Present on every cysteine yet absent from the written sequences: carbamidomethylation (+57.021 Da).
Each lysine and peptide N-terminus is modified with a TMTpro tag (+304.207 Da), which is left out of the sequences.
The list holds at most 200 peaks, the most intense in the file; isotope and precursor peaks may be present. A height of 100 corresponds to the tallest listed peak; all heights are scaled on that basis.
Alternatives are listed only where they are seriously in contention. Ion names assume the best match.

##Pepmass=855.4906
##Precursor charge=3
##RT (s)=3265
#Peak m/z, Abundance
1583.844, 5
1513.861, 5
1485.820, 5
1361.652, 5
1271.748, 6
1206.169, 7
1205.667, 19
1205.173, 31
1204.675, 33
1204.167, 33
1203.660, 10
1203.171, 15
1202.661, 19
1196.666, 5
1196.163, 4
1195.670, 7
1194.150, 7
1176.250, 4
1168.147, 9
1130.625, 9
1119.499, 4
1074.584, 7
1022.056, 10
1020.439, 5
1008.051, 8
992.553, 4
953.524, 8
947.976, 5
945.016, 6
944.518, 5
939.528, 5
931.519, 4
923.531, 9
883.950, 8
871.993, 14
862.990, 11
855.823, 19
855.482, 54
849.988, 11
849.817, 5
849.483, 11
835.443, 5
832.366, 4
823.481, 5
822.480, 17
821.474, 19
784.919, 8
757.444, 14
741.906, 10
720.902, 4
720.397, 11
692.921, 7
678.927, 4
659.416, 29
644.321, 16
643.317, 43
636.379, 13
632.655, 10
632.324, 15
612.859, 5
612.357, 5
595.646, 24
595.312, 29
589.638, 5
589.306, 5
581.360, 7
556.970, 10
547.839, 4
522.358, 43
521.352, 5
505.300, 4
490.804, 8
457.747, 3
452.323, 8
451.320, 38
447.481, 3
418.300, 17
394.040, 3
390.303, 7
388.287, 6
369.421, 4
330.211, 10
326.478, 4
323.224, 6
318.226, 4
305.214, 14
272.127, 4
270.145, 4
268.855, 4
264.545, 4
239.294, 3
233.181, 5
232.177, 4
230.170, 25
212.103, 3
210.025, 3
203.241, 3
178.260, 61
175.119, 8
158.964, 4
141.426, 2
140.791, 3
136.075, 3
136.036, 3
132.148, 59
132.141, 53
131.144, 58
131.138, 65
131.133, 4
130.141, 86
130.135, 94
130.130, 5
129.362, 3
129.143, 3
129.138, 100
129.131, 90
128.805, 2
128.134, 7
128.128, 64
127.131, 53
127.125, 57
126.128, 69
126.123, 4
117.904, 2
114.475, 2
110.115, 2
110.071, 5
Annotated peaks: 451.320 y1, 522.358 y2, 659.416 y3, 330.211 y3^2+, 923.531 y5, 992.553 y11^2+, 418.300 b1, 581.360 b2, 1271.748 b5, 636.379 b5^2+, 692.921 b6^2+, 1513.861 b7, 757.444 b7^2+, 821.474 b8^2+, 871.993 b9^2+, 953.524 b10^2+, 1022.056 b11^2+, 862.990 b9-H2O^2+, 944.518 b10-H2O^2+, 945.016 b10-NH3^2+, 390.303 a1, 849.483 prec-H2O^3+, 110.071 imm. H, 136.075 imm. Y, 305.214 whole tag, 126.123 reporter ion, 126.128 reporter ion, 127.125 reporter ion, 127.131 reporter ion, 128.128 reporter ion, 128.134 reporter ion, 129.131 reporter ion, 129.138 reporter ion, 129.143 reporter ion, 130.130 reporter ion, 130.135 reporter ion, 130.141 reporter ion, 131.133 reporter ion, 131.138 reporter ion, 131.144 reporter ion, 132.141 reporter ion, 132.148 reporter ion, 452.323 y1 isotope, 849.817 prec-H2O^3+ isotope
Peptide: LYKEELEQTYHAK (prob. 99%)
Modified residues: only the fixed ones | Monoisotopic mass: 2563.4468 Da | Matched intensity: 60% | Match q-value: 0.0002 | From protein: Lamin-B1 (Lmnb1, P14733) | Location: 260-272 | Precursor neutral mass: 2563.450 Da | Stretches of unproven order: K3-E5

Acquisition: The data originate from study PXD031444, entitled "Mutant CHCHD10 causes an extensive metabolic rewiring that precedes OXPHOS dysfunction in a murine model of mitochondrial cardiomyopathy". The sample material stems from Mus musculus. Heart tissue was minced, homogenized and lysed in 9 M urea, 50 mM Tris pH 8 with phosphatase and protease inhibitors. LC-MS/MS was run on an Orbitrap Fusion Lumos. Conditions of this sample: material: heart. Proteins were subjected to digestion with trypsin. Spectra were acquired by HCD fragmentation; the instrument was Orbitrap Fusion Lumos.